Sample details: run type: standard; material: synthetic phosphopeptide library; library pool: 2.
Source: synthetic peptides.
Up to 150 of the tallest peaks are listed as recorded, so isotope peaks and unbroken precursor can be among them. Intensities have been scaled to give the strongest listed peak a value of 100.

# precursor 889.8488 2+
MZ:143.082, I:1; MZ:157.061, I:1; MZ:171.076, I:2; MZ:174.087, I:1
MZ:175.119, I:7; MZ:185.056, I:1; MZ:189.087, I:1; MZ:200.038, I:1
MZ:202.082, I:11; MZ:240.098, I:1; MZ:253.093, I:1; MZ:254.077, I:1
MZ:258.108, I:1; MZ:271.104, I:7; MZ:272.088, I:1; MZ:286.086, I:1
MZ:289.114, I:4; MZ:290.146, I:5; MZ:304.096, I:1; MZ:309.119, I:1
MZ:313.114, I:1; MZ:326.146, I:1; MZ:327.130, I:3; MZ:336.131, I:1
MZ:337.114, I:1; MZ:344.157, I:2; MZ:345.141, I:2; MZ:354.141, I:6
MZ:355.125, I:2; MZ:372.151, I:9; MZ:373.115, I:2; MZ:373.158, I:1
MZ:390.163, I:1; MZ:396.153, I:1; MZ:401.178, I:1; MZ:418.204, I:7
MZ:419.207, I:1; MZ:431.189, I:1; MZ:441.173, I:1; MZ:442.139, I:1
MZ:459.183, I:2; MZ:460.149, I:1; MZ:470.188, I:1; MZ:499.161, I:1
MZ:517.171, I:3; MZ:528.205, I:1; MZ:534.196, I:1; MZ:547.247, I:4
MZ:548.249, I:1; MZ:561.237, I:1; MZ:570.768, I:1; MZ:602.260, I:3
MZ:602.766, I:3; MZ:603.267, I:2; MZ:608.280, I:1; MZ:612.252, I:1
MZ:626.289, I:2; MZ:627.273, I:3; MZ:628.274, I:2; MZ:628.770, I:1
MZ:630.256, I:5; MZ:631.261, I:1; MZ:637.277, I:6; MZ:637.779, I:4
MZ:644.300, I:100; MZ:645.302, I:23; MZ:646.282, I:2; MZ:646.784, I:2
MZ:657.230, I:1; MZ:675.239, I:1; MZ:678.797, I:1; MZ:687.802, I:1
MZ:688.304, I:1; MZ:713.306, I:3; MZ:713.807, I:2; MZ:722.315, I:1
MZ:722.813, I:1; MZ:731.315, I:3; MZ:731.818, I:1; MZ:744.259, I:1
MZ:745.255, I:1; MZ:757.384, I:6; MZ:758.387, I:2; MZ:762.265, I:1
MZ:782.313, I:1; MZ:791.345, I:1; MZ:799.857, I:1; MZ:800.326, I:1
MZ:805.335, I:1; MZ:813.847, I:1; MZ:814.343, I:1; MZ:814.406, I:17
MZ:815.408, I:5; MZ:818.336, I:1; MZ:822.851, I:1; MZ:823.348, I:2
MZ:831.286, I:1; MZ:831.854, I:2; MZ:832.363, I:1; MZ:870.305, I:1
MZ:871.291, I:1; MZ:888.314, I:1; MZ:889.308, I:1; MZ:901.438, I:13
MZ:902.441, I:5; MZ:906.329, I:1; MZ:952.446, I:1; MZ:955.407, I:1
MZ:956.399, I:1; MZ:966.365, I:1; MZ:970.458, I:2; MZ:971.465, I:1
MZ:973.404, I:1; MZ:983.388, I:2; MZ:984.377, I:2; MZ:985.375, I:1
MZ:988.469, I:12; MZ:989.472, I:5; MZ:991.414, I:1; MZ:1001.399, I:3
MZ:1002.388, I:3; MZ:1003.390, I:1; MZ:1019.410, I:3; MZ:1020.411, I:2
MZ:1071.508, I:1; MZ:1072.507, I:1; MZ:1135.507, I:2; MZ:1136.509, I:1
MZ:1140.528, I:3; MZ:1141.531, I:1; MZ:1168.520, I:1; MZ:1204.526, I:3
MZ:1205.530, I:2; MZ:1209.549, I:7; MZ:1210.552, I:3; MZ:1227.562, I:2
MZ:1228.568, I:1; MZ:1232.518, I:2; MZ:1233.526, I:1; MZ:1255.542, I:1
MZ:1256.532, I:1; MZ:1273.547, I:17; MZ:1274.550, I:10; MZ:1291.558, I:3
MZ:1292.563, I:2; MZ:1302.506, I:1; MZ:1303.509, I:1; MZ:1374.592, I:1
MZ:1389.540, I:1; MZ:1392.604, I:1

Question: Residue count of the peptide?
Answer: Residues: 16.

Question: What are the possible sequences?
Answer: SNSTSS[+79.9663]M[+15.9949]SSGLPEQDR
Est. probability: 0.98

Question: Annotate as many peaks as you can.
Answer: 644.300 y5; 645.302 y5 M+1; 814.406 y7; 901.438 y8; 988.469 y9; 202.082 b2; 372.151 b4-H2O; 418.204 y3; 175.119 y1; 271.104 b3-H2O; 757.384 y6; 815.408 y7 M+1; 902.441 y8 M+1; 989.472 y9 M+1; 290.146 y2; 289.114 b3; 547.247 y4; 627.273 y5-NH3; 1291.558 y12-H3PO4; 602.766 y11-H3PO4++; 1204.526 y11-H3PO4; 603.267 y11-H3PO4++ M+1; 1292.563 y12-H3PO4 M+1; 1135.507 y10; 646.282 y12-H3PO4++; 1205.530 y11-H3PO4 M+1; 171.076 internal ST-H2O; 459.183 b5-H2O; 758.387 y6 M+1; 646.784 y12-H3PO4++ M+1; 970.458 y9-H2O; 626.289 y5-H2O; 628.274 y5-NH3 M+1; 185.056 b2-NH3; 272.088 b3-NH3; 390.163 b4; 1071.508 y10-CH4SO; 1302.506 y11; 240.098 internal EQ-H2O; 258.108 internal EQ; 1136.509 y10 M+1; 419.207 y3 M+1; 1389.540 y12; 548.249 y4 M+1; 401.178 y3-NH3; 189.087 internal ST; 1072.507 y10-CH4SO M+1; 971.465 y9-H2O M+1; 470.188 internal PEQD; 373.158 b4-H2O M+1; 174.087 a2; 1392.604 y13-H3PO4; 1303.509 y11 M+1

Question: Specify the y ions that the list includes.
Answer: y1, y2, y3, y4, y5, y6, y7, y8, y9, y10, y11 and y12.

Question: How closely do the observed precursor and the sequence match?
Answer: Theoretical m/z 889.8486; mass error +0.3 ppm.